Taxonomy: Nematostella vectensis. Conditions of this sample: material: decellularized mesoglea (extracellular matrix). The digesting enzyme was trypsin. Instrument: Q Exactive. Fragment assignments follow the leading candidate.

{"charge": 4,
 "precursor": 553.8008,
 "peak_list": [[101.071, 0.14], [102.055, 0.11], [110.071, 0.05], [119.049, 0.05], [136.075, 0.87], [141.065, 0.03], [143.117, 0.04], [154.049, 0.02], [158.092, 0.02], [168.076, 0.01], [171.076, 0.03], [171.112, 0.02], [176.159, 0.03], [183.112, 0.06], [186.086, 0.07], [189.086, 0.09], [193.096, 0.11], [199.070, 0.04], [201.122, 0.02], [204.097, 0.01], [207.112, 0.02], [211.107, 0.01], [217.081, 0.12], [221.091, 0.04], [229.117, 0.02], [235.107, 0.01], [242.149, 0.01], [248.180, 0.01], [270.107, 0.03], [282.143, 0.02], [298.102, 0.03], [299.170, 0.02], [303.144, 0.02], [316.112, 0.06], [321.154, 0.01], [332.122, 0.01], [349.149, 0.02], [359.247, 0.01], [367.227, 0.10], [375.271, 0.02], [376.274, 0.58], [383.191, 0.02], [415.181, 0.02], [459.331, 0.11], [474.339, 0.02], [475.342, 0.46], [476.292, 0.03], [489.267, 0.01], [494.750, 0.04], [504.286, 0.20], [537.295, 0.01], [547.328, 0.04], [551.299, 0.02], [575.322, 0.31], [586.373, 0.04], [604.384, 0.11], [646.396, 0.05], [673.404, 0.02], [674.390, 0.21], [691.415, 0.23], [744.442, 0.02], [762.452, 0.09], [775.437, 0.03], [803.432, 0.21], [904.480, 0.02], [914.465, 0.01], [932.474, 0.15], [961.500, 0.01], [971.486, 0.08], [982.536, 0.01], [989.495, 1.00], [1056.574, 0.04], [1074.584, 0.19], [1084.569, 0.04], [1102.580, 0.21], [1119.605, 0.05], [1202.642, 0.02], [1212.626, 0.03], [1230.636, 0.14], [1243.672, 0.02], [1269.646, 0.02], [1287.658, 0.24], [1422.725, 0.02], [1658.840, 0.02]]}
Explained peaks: {"Imm-Q": 101.071, "Imm-E": 102.055, "Imm-H": 110.071, "Imm-Y": 136.075, "int. AV-CO": 143.117, "int. QG-CO": 158.092, "int. AV": 171.112, "int. QG": 186.086, "int. SE-CO": 189.086, "int. GY-CO": 193.096, "int. SE-H2O": 199.070, "int. VE-CO": 201.122, "int. YA-CO": 207.112, "int. VE-H2O": 211.107, "int. SE": 217.081, "int. GY": 221.091, "int. VE": 229.117, "int. YA": 235.107, "int. IQ": 242.149, "int. EEG-H2O": 298.102, "int. GIQ": 299.170, "int. EEG": 316.112, "int. QGY": 349.149, "y1-NH3": 359.247, "b1": 367.227, "y1": 376.274, "int. VEEG": 415.181, "y2": 475.342, "a2": 476.292, "b2": 504.286, "a3": 547.328, "b3": 575.322, "y3-H2O": 586.373, "y3": 604.384, "a4": 646.396, "y4-H2O": 673.404, "b4": 674.390, "y4": 691.415, "y5-H2O": 744.442, "y5": 762.452, "a5": 775.437, "b5": 803.432, "a6": 904.480, "b6-H2O": 914.465, "b6": 932.474, "a7": 961.500, "b7-H2O": 971.486, "y7": 982.536, "b7": 989.495, "a8": 1074.584, "b8-H2O": 1084.569, "b8": 1102.580, "a9": 1202.642, "b9-H2O": 1212.626, "b9": 1230.636, "b10-H2O": 1269.646, "b10": 1287.658}
Call: (+229.16)-HHAVEEGIQGYASEVK(+229.16) (confidence 99%)
Calculated mass: 2211.1690 Da | Bond coverage: 15 of 15 | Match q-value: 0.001 | Protein's organism: Nematostella vectensis | Stretches of unproven order: none